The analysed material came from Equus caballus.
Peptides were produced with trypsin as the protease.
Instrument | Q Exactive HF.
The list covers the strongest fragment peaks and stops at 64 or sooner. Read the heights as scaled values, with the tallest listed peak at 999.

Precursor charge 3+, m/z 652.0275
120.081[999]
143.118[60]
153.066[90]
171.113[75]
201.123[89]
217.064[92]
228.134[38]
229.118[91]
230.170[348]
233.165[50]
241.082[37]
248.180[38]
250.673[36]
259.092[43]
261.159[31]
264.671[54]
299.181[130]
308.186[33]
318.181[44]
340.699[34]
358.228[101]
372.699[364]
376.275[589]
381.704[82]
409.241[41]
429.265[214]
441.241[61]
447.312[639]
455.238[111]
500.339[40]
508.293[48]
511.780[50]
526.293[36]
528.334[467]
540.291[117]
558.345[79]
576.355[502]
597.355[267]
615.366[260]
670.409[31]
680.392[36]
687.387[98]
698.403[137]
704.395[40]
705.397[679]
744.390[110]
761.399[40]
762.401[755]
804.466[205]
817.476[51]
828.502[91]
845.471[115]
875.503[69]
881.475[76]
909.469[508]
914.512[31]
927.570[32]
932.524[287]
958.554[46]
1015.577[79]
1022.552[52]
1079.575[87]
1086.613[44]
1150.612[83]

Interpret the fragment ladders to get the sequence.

Precursor at m/z 652.0275 and 3+, hence neutral mass 1953.061 Da.

Reading from the C-terminal end, the y series starts at water plus a proton (19.018):
y1 376.275: +357.257 = K(+229.16)
y2 447.312: +71.037 = A
y3 576.355: +129.043 = E
y4 705.397: +129.042 = E
y5 804.466: +99.069 = V
y6 875.503: +71.037 = A
y7 932.524: +57.021 = G
MH+ - last y ion: 1021.54 = a stretch that the mass alone does not identify

Series: b; read from: N-terminus; start: a proton (1.007):
b1 358.228: +357.221 = Q with the terminal +229.16
b2 429.265: +71.037 = A
b3 528.334: +99.069 = V
b4 615.366: +87.032 = S
b5 762.401: +147.035 = M(+15.99)
b6 909.469: +147.068 = F
b7 1022.552: +113.083 = L/I
b8 1079.575: +57.023 = G
b9 1150.612: +71.037 = A

The matching sequence is [TMT6plex]-QAVSM[Oxidation]FLGAVEEAK[TMT6plex], which has a calculated mass of 1953.065 Da. These steps cannot tell L from I.

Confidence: 0.99
Fragment matches:
Imm-F 120.081
internal AV-28 143.118
internal AV 171.113
internal VE-28 201.123
internal GAV 228.134
internal VE 229.118
tag ion 230.170
internal FL-28 233.165
internal EE-18 241.082
internal EE 259.092
internal FL 261.159
internal FLG 318.181
b1 358.228
y1 376.275
b2 429.265
y2 447.312
a3 500.339
b3 528.334
y3-18 558.345
y3 576.355
b4-18 597.355
b4 615.366
y4-18 687.387
b5-64 698.403
y4 705.397
b5-18 744.390
b5 762.401
y5 804.466
b6-64 845.471
y6 875.503
a6 881.475
b6 909.469
y7-18 914.512
y7 932.524
b7-64 958.554
b8-64 1015.577
b7 1022.552
b8 1079.575
b9-64 1086.613
b9 1150.612